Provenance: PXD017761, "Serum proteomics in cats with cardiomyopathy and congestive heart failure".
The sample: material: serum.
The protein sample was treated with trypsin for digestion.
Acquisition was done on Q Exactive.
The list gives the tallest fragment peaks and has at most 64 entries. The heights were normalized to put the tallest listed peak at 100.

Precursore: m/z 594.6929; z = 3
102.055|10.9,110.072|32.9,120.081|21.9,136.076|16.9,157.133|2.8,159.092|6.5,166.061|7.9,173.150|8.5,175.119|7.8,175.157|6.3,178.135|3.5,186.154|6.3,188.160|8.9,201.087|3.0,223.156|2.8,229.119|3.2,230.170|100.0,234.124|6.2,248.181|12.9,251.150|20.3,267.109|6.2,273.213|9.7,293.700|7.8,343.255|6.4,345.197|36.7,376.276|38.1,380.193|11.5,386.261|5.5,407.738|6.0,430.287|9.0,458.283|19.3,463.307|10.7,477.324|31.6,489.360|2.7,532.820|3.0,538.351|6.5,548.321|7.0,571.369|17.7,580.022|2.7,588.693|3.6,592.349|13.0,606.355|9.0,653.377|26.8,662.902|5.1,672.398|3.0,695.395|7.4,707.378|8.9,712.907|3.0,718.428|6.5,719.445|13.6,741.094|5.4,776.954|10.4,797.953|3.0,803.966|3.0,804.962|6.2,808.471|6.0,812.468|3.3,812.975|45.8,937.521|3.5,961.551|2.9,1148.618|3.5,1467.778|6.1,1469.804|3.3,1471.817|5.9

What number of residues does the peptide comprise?
Length: 9 residues.

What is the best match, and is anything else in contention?
(tmt)-DLLFK(tmt)DDTK(tmt)
Chance of being right: 99%

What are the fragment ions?
120.081 imm F
230.170 cleaved tag
345.197 b1
376.276 y1
430.287 a2
458.283 b2
477.324 y2
532.820 y5 2+
538.351 b5 2+
571.369 b3
588.693 parent-H2O 3+
592.349 y3
606.355 y6 2+
653.377 b7 2+
662.902 y7 2+
695.395 b8-NH3 2+
707.378 y4
718.428 b4
719.445 y8 2+

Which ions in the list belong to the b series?
b1, b2, b3, b4, b5 and b7.

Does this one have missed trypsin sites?
Yes; the enzyme missed 1, after K5.